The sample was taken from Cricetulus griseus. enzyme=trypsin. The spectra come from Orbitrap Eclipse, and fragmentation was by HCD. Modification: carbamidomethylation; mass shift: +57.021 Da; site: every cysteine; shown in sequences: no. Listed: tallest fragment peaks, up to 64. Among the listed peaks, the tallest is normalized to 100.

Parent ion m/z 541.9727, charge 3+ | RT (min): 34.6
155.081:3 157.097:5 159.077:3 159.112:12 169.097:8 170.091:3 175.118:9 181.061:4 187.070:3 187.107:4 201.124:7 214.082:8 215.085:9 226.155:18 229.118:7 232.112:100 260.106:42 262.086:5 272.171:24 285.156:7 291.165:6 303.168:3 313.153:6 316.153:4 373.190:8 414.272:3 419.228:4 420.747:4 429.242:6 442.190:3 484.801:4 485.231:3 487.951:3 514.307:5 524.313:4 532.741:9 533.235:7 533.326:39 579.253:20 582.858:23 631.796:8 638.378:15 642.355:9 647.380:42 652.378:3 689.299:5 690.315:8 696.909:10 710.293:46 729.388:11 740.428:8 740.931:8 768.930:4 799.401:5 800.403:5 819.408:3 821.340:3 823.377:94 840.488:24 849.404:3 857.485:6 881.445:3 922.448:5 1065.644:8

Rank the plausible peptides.
1. SGSVEVPKPNKSPGIK | near certain

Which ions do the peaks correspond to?
- y12++, 647.380
- y10++, 533.326
- y8, 840.488
- y11++, 582.858
- y12-H2O++, 638.378
- y3++, 159.112
- y13++, 696.909
- y14++ M+1, 740.931
- y10, 1065.644
- y14++, 740.428
- b3-H2O, 214.082
- b4-H2O, 313.153
- y8++, 420.747
- y15++, 768.930
- y10-H2O++, 524.313
- y9++, 484.801
- y4, 414.272
- internal PKPNKS, 652.378
- b5-H2O, 442.190
Further peaks fit a co-eluting peptide: CVIMCQGSK [z=2] - b2 260.106, y3 291.165, b3 373.190, y5 579.253, y6 710.293, y7 823.377, y8 922.448